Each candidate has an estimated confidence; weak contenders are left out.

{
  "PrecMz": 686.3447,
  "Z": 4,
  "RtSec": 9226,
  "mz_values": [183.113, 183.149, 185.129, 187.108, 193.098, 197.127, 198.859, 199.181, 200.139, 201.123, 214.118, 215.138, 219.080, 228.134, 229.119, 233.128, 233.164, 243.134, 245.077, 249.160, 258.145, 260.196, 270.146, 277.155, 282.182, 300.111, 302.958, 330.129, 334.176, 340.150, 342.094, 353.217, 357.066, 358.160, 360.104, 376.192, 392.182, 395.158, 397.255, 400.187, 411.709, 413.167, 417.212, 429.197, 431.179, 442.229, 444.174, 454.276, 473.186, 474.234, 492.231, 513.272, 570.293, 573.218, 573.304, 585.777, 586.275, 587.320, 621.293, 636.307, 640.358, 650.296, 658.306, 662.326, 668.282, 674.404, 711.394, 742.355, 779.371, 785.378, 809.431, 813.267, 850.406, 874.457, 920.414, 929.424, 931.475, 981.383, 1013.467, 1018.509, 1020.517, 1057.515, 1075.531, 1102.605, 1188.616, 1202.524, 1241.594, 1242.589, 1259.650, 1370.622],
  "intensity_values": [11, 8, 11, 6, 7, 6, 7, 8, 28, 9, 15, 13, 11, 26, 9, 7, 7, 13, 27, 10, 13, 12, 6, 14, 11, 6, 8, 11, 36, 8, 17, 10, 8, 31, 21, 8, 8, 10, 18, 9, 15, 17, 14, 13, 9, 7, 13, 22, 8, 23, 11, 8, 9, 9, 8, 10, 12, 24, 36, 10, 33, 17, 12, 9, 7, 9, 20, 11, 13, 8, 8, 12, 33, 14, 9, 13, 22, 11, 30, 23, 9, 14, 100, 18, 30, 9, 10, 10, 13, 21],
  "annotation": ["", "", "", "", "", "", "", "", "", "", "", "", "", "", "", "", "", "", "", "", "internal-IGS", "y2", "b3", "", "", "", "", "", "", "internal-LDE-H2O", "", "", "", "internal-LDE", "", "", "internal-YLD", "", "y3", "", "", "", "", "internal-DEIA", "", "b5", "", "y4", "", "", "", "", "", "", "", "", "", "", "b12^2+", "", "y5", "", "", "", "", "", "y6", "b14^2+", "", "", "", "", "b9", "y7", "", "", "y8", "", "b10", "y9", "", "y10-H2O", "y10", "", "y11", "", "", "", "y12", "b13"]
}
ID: APTATHDGVYLDEIAIGSGYAWGHLK
Probability: 99%
Molecular formula: C125H184N32O38 | Bonds covered: 17 of 25 | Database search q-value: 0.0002 | Source protein: Acyloxyacyl hydrolase (CT2270, Q8KA97) | Neutral mass: 2741.350 Da | Termini: one end was not made by the enzyme

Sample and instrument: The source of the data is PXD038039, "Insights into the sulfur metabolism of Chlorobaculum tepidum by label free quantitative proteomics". The sample under study is from Chlorobaculum tepidum TLS. Sample conditions: material: whole cell lysate; time: 40 hours post incubation. The sample was digested using trypsin. Ion dissociation was performed by HCD.